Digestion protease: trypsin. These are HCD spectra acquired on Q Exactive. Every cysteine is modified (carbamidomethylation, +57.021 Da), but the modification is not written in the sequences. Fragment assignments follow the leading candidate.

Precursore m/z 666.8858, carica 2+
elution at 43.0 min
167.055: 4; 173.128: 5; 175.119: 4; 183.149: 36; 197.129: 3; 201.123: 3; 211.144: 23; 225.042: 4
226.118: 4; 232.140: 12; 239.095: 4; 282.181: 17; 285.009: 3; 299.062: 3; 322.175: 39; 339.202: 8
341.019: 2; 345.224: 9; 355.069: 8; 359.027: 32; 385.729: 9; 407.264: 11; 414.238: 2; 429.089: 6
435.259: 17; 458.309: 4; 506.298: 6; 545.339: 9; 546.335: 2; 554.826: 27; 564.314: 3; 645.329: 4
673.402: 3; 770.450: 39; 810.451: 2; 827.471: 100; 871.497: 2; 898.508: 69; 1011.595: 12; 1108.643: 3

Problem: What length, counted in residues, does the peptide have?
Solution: It contains 13 residues.

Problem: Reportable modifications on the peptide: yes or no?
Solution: Yes, modified as follows: cyclisation to pyroglutamate on the N-terminus.

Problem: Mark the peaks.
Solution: 175.119 [y1 +R]; 232.140 [y2 +G]; 345.224 [y3 +I]; 458.309 [y4 +I]; 545.339 [y5 +S]; 673.402 [y6 +Q]; 770.450 [y7 +P]; 385.729 [y7++]; 827.471 [y8 +G]; 414.238 [y8++]; 898.508 [y9 +A]; 1011.595 [y10 +L]; 1108.643 [y11 +P]; 554.826 [y11++]; 322.175 [b3 +(pyro)-QIP]; 435.259 [b4 +L]; 506.298 [b5 +A]; 810.451 [y8-NH3]; 197.129 [a2]; 407.264 [a4]; 173.128 [internal SI-CO]; 183.149 [internal IP-CO]; 201.123 [internal SI]; 211.144 [internal IP]; 226.118 [internal PQ]; 282.181 [internal PLA]; 339.202 [internal PLAG]; 564.314 [internal PLAGPQ]

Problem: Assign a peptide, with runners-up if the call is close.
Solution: (pyro)-QIPLAGPQSIIGR (prob. 99%)

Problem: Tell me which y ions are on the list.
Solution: y1, y2, y3, y4, y5, y6, y7, y8, y9, y10 and y11.

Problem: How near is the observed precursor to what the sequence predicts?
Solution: Error +0.7 ppm vs. calculated m/z 666.8853.

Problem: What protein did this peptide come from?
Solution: Superoxide dismutase [Cu-Zn] (LOC104239340, A0A1U7XJM1, Nicotiana sylvestris), residues 102 to 114 (shared; other genes: 1).

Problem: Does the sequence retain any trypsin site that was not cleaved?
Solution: Missed cleavages: none.